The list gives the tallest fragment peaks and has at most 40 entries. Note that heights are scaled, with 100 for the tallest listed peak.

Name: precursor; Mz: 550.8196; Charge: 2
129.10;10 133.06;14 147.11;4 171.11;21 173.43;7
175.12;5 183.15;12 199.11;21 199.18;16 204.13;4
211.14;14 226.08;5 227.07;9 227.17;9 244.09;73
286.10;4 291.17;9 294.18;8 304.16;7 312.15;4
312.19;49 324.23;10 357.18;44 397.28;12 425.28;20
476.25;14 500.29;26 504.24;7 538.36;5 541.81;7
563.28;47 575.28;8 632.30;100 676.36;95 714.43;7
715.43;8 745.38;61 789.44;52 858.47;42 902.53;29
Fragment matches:
129.10: y1-H2O+
147.11: y1+
171.11: a2+
183.15: internal PL-CO
199.11: b2+
199.18: internal LI-CO
204.13: y2+
211.14: internal PL
227.17: internal LI
291.17: y3+
294.18: b3-H2O+
312.19: b3+
324.23: internal PLI
397.28: a4+
425.28: b4+
476.25: y5+
500.29: y10++
538.36: b5+
541.81: parent-H2O++
563.28: y6+
676.36: y7+
789.44: y8+
902.53: y9+
What it could be:
1. TPLIISGQSGK (0.99)
Molecular formula: C48H85N13O16
Calculated monoisotopic mass: 1099.6237 Da
Matched intensity: 55%
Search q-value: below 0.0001
Another precursor seems to contribute: DQLIGAAEER, charge 2, m/z 551.28; its peaks: y1+ 175.12, b2+ 244.09, y2+ 304.16, b3+ 357.18, y4+ 504.24, y5+ 575.28, y6+ 632.30, y7+ 745.38, y8+ 858.47

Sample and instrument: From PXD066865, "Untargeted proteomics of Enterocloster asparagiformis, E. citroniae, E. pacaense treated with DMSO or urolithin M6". Sample details: material: cell lysate; treatment: vehicle (DMSO); time: 4 h. Protease: trypsin. The instrument used was Orbitrap Fusion.